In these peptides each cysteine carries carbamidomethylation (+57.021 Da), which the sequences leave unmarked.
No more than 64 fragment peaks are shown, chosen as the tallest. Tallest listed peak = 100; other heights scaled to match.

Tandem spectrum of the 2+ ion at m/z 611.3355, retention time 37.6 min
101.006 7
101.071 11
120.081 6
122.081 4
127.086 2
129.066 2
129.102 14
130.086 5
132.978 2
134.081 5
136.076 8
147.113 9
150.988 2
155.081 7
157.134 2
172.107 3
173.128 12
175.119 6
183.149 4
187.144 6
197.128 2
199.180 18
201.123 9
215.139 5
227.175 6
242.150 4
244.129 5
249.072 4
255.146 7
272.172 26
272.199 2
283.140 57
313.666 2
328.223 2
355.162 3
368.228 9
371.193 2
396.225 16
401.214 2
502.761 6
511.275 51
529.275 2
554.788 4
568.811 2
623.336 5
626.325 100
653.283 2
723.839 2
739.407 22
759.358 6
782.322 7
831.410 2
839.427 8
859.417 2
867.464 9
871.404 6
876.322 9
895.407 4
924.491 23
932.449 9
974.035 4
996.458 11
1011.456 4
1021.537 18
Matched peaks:
- Q immonium, 101.071
- int. PG-CO, 127.086
- int. PG, 155.081
- a2, 173.128
- y1, 175.119
- b2, 201.123
- int. QL, 242.150
- y2-NH3, 255.146
- y2, 272.172
- int. PGQ, 283.140
- y5²⁺, 313.666
- int. PQE, 355.162
- int. PGQL, 396.225
- y3, 401.214
- y9-NH3²⁺, 502.761
- y9²⁺, 511.275
- y4, 529.275
- y10²⁺, 554.788
- y5, 626.325
- y6, 739.407
- y7, 867.464
- y8, 924.491
- y9, 1021.537
Sequence: LSPGQLPQEPR - 0.99
Mods: none; Chemical formula: C53H88N16O17; Theoretical neutral mass: 1220.6513 Da; Bonds covered: 10 of 10; Neutral mass: 1220.656 Da

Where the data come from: Sample from Homo sapiens. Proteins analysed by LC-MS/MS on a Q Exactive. Sample conditions: method: Q Exactive, LC-MS/MS. Fragmentation used: HCD.